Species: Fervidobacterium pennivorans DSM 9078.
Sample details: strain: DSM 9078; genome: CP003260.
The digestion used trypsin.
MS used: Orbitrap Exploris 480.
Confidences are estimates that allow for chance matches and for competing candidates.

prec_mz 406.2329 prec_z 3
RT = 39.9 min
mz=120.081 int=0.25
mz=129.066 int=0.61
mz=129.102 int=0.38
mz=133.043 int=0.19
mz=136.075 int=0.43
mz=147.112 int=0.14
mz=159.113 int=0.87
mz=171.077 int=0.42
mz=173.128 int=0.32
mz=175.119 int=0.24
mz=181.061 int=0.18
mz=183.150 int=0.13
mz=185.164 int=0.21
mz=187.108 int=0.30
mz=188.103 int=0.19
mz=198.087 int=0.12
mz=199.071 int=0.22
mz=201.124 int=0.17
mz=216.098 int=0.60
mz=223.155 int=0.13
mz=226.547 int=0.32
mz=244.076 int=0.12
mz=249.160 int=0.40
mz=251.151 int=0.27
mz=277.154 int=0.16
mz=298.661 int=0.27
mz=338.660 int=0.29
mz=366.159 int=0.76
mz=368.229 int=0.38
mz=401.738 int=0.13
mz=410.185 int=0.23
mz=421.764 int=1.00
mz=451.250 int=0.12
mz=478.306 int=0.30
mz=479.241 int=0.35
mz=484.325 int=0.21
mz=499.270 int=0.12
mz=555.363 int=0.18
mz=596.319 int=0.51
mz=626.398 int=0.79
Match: C(+57.02)TLPLTSIRR
Match probability: 0.90
Elemental formula: C51H93N17O15S
Mass error: +0.9 ppm
Share of listed intensity explained: 14%
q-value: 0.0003
Species: Fervidobacterium pennivorans
Precursor neutral mass: 1215.677 Da
Ion assignments: 133.043: a1, 175.119: y1, 244.076: b2-H2O, 421.764: y7++, 478.306: y8++